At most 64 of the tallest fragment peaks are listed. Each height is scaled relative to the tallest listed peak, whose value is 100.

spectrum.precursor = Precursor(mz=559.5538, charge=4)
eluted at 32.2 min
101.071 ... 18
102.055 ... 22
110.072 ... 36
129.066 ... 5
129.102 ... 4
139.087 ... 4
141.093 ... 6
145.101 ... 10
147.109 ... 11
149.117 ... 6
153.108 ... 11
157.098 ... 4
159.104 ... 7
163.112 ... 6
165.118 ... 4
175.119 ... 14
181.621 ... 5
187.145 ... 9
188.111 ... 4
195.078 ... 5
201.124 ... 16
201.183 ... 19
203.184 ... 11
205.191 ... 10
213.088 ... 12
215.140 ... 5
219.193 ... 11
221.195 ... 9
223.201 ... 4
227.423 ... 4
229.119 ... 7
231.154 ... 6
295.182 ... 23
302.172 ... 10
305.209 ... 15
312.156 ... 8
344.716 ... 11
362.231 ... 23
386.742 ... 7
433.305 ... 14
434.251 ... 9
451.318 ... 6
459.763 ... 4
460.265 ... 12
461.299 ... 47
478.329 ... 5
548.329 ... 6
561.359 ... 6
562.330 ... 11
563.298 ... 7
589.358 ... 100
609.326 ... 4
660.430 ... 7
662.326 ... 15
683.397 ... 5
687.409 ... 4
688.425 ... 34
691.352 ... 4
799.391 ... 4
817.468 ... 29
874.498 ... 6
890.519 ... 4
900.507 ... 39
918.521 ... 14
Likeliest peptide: [+304.2054]-EEQK[+304.2054]LEAHSDWVR, highly likely
Modifications: an iTRAQ 8-plex tag on the N-terminus and an iTRAQ 8-plex tag on K4 | Theoretical neutral mass: 2234.1905 Da | Precursor mass error: -2.0 ppm | Share of listed intensity explained: 20% | Observed mass: 2234.186 Da | Residues whose order the peaks leave open: L5-E6, S9-D10, W11-V12
Peak assignments:
101.071  immonium Q
102.055  immonium E
110.072  immonium H
175.119  y1
434.251  b1
460.265  y3
562.330  b4^2
563.298  b2
662.326  y5
683.397  b6^2
691.352  b3
799.391  y6

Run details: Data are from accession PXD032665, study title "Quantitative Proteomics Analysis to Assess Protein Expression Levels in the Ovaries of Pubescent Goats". organism=Capra hircus. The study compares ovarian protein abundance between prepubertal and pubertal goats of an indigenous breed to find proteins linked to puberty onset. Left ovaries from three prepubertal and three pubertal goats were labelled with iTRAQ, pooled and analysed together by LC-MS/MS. Sample conditions: strain: Anhui white goat; material: ovary; itraq mix: prepubertal and pubertal ovaries. Proteolytic enzyme: trypsin. The peptides were measured on Q Exactive HF.